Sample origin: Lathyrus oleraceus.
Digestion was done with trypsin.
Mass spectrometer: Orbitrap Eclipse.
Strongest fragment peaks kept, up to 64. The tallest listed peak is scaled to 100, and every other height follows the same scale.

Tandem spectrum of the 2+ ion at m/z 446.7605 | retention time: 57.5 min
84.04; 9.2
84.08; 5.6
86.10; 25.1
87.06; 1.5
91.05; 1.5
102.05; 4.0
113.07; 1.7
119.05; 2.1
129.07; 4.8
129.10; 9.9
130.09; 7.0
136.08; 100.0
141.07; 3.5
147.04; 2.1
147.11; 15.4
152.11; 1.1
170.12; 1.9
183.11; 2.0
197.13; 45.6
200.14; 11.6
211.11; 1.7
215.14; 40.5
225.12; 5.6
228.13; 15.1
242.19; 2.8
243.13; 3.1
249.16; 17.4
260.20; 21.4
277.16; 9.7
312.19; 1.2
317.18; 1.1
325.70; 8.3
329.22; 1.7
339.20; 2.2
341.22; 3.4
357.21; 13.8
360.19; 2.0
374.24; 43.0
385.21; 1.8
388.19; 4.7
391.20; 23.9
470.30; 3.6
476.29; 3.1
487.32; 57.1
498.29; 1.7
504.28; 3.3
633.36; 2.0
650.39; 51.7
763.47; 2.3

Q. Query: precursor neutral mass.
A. By the relation M = (m/z − 1.00728) × 2, M is 891.506 Da.

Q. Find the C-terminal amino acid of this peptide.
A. Residue: lysine (K).

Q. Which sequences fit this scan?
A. ELYLNLK (secure, 99%)

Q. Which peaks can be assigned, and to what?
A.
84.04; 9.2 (imm E-H2O)
84.08; 5.6 (imm K-NH3)
86.10; 25.1 (imm L/I)
87.06; 1.5 (imm N)
91.05; 1.5 (none)
102.05; 4.0 (a1)
113.07; 1.7 (none)
119.05; 2.1 (none)
129.07; 4.8 (none)
129.10; 9.9 (y1-H2O)
130.09; 7.0 (y1-NH3)
136.08; 100.0 (imm Y)
141.07; 3.5 (none)
147.04; 2.1 (none)
147.11; 15.4 (y1)
152.11; 1.1 (none)
170.12; 1.9 (none)
183.11; 2.0 (none)
197.13; 45.6 (none)
200.14; 11.6 (int. LN-CO)
211.11; 1.7 (none)
215.14; 40.5 (a2)
225.12; 5.6 (b2-H2O)
228.13; 15.1 (int. LN)
242.19; 2.8 (y2-H2O)
243.13; 3.1 (b2)
249.16; 17.4 (int. LY-CO)
260.20; 21.4 (y2)
277.16; 9.7 (int. LY)
312.19; 1.2 (none)
317.18; 1.1 (y5-NH3²⁺)
325.70; 8.3 (y5²⁺)
329.22; 1.7 (none)
339.20; 2.2 (none)
341.22; 3.4 (int. LNL)
357.21; 13.8 (y3-NH3)
360.19; 2.0 (none)
374.24; 43.0 (y3)
385.21; 1.8 (none)
388.19; 4.7 (b3-H2O)
391.20; 23.9 (int. YLN)
470.30; 3.6 (y4-NH3)
476.29; 3.1 (none)
487.32; 57.1 (y4)
498.29; 1.7 (none)
504.28; 3.3 (int. LYLN)
633.36; 2.0 (y5-NH3)
650.39; 51.7 (y5)
763.47; 2.3 (y6)

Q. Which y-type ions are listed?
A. y1, y2, y3, y4, y5 and y6.

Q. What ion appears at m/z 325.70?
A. At m/z 325.70: y5²⁺, corresponding to the last 5 residues (YLNLK), charge 2+.

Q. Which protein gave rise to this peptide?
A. Protein TIC 55, chloroplastic (TIC55, O49931, Pisum sativum), residues 397 to 403; number of other genes with the same peptide: 1.